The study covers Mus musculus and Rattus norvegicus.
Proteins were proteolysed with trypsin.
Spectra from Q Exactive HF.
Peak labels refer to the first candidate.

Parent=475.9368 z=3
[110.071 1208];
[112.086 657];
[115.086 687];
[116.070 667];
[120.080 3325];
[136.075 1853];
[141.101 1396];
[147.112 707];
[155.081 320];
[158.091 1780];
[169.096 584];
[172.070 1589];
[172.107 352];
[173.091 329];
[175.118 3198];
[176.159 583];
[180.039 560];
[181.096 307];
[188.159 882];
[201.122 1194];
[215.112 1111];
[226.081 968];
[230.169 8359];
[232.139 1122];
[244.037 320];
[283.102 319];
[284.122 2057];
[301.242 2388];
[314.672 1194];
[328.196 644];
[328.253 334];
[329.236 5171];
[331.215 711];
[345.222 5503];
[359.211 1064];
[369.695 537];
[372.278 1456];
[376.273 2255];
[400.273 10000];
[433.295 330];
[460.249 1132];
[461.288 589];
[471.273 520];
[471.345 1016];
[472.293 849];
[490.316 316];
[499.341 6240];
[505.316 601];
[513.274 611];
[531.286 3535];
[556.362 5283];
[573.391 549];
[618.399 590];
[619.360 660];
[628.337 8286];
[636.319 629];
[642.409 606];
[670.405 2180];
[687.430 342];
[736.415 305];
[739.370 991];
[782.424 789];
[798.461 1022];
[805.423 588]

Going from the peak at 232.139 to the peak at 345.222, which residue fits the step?
Measured gap 113.083 versus residue mass 113.084: a match to leucine or isoleucine (L/I).

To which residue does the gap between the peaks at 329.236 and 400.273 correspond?
Peak-to-peak difference 71.037; matches alanine (A), residue mass 71.037.

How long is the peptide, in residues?
Length: 12 residues.

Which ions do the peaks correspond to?
400.273 [b2] | 230.169 [whole tag] | 628.337 [y6] | 499.341 [b3] | 345.222 [y3] | 556.362 [b4] | 329.236 [b1] | 531.286 [y5] | 175.118 [y1] | 301.242 [a1] | 670.405 [b5] | 284.122 [int(PAD)] | 158.091 [y1-NH3] | 172.070 [int(GN)] | 372.278 [a2] | 141.101 [int(PA-CO)] | 314.672 [y6++] | 460.249 [y4] | 232.139 [y2] | 215.112 [y2-NH3] | 798.461 [b6] | 471.345 [a3] | 739.370 [y7-NH3] | 112.086 [immonium R-NH3] | 328.196 [y3-NH3] | 513.274 [y5-H2O] | 642.409 [a5] | 169.096 [int(PA)] | 369.695 [y7-H2O++]

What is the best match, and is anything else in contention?
(+229.16)-VAVGNQPADIGR
Estimated confidence: confident